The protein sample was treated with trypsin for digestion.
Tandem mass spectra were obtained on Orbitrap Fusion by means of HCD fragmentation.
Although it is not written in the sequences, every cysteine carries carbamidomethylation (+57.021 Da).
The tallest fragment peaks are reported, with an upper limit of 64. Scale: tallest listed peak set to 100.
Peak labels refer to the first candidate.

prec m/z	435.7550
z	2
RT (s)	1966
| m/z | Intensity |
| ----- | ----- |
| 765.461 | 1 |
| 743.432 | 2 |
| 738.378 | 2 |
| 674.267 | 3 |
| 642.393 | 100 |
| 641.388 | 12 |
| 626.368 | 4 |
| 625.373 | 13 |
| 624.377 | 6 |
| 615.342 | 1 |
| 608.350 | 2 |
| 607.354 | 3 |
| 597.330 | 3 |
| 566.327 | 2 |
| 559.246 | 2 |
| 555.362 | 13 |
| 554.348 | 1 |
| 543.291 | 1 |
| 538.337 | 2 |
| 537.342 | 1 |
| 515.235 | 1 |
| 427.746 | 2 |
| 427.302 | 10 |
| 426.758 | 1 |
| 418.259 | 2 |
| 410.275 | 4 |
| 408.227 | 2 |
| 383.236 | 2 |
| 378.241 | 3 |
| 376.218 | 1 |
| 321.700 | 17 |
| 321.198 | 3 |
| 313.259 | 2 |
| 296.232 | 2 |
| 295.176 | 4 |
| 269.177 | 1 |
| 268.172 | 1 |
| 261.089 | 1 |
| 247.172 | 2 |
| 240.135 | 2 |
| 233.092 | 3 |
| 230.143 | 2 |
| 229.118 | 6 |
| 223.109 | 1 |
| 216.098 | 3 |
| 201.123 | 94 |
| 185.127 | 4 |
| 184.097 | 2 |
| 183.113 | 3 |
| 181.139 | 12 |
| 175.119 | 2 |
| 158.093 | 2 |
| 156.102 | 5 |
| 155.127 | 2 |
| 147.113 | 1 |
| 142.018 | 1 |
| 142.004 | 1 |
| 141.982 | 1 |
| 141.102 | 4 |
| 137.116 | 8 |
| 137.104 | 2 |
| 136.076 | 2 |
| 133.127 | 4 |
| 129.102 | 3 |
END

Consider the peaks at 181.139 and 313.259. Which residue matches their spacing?
Gap 132.120: lysine (K) with a SILAC label, residue mass 132.120.

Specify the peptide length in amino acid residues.
It contains 7 residues.

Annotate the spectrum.
ion	m/z
y1	181.139
y2	313.259
y3	427.302
y4	555.362
y5	642.393
y5^2+	321.700
y6^2+	378.241
b2	229.118
y2-17	296.232
y3-17	410.275
y4-17	538.337
y5-18	624.377
a2	201.123
internal SQ	216.098
internal NK(+4.03)	247.172

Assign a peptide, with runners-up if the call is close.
{"DISQNK(+4.03)R(+6.02)": 0.99}

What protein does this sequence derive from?
Heat shock 70 kDa protein 1-like (HSPA1L, P34931), residues 254 to 260 (other genes whose proteins hold it: 1).

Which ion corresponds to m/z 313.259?
That's y2 at m/z 313.259, in other words the last 2 residues (KR), charge 1+.